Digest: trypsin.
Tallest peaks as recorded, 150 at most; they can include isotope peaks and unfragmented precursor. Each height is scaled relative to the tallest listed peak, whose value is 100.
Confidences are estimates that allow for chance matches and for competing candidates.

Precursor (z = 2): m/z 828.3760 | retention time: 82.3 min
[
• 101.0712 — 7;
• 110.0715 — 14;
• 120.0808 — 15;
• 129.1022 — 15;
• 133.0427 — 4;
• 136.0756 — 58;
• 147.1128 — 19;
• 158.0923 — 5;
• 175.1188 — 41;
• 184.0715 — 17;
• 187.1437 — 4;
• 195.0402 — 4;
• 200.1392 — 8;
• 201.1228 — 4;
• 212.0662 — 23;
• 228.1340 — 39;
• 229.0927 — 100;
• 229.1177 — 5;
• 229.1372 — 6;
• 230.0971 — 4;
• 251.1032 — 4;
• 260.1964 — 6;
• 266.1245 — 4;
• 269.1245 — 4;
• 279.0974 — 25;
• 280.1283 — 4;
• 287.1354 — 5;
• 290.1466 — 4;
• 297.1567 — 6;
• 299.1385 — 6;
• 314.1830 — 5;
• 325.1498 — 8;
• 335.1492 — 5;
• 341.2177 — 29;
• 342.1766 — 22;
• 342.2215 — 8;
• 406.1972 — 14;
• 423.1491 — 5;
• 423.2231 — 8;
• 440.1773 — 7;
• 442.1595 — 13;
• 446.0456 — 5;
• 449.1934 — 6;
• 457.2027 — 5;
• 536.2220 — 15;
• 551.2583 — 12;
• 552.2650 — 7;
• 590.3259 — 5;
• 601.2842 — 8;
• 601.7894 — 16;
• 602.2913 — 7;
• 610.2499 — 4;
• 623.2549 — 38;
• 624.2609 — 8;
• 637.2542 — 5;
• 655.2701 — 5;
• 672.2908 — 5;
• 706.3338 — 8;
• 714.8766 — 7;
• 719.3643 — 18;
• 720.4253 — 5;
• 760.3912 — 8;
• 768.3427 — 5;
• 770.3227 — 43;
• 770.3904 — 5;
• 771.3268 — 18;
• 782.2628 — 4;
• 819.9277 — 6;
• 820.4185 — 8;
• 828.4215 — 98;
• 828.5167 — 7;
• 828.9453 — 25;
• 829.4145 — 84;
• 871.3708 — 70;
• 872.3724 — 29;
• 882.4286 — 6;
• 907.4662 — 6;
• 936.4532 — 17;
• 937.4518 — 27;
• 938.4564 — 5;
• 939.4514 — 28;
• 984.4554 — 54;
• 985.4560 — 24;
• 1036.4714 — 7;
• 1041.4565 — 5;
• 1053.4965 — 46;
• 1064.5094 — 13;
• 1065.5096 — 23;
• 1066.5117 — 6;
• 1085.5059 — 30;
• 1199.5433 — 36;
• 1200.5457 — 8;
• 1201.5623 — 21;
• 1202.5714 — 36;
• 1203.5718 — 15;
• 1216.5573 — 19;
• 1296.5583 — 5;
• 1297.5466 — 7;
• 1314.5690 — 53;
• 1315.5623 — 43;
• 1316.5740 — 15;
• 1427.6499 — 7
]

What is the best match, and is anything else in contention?
#1 NNIDNTLTFSSNC[+57.0215]R (99%)

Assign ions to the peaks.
{"229.09": "b2", "871.37": "y7", "984.46": "y8", "1314.57": "y11", "1315.56": "y11 iso1", "770.32": "y6", "175.12": "y1", "228.13": "NI internal", "623.25": "y5", "1199.54": "y10", "1085.51": "y9", "872.37": "y7 iso1", "985.46": "y8 iso1", "212.07": "b2-NH3", "342.18": "b3", "771.33": "y6 iso1", "1316.57": "y11 iso2", "536.22": "y4", "120.08": "immonium F", "200.14": "NI-CO internal", "624.26": "y5 iso1", "1200.55": "y10 iso1", "325.15": "b3-NH3", "1427.65": "y12", "1297.55": "y11-NH3", "440.18": "b4-NH3", "449.19": "y3", "229.14": "NI internal iso1", "335.15": "y2", "457.20": "b4", "314.18": "a3", "655.27": "b6-NH3", "229.12": "ID internal", "1296.56": "y11-H2O", "672.29": "b6", "158.09": "y1-NH3", "230.10": "b2 iso1", "201.12": "ID-CO internal", "133.04": "immonium C(cam)"}

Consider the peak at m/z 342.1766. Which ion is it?
The ion b3 gives the peak at m/z 342.1766; it corresponds to the first 3 residues (NNI), charge 1+.

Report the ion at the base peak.
m/z 229.0927 = b2; the first 2 residues (NN), charge 1+.

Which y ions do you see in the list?
y1, y2, y3, y4, y5, y6, y7, y8, y9, y10, y11 and y12.